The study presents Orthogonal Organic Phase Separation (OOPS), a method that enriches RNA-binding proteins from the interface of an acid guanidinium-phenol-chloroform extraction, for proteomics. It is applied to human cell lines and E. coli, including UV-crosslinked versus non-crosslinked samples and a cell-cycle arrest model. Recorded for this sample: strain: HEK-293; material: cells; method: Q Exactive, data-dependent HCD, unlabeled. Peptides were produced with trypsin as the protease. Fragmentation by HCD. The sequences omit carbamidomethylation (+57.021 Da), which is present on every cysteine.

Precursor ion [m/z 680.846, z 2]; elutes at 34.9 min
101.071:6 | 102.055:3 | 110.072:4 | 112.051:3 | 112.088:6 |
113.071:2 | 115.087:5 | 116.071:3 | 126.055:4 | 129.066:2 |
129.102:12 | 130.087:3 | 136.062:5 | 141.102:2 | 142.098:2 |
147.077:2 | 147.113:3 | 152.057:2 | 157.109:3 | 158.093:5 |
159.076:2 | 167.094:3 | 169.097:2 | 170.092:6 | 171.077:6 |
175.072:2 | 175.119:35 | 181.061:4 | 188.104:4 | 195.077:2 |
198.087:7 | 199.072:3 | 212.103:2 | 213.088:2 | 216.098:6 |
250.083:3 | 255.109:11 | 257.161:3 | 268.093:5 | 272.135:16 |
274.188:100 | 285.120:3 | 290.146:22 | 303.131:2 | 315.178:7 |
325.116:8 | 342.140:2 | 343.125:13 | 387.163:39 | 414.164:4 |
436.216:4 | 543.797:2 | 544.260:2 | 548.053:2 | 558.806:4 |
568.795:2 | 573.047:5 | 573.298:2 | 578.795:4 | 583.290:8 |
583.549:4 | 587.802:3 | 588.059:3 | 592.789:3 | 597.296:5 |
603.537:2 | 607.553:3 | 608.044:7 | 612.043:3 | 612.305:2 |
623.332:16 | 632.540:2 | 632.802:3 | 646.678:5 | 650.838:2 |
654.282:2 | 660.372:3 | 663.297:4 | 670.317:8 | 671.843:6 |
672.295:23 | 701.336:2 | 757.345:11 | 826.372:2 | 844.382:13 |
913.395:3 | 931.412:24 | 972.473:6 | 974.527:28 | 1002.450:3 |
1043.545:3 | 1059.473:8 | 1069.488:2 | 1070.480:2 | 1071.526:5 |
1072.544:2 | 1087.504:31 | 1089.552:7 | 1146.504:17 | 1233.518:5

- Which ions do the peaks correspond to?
    175.119 y1 +R
  274.188 y2 +V
  660.372 y6
  974.527 y9 +GKE
  1089.552 y10 +N(+0.98)
  623.332 y11++ +R
  272.135 b2 +DR
  387.163 b3 +N(+0.98)
  436.216 b8++
  972.473 b9 +T
  1087.504 b10 +D
  544.260 b10++
  157.109 y1-H2O
  158.093 y1-NH3
  257.161 y2-NH3
  255.109 b2-NH3
  1069.488 b10-H2O
  1070.480 b10-NH3
  671.843 precursor-H2O++
  102.055 imm(E)
  112.088 imm(R-NH3)

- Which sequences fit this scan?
  DRN(+0.98)GKEVATDVR [confident]

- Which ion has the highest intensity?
  m/z 274.188 is y2: the last 2 residues (VR), charge 1+.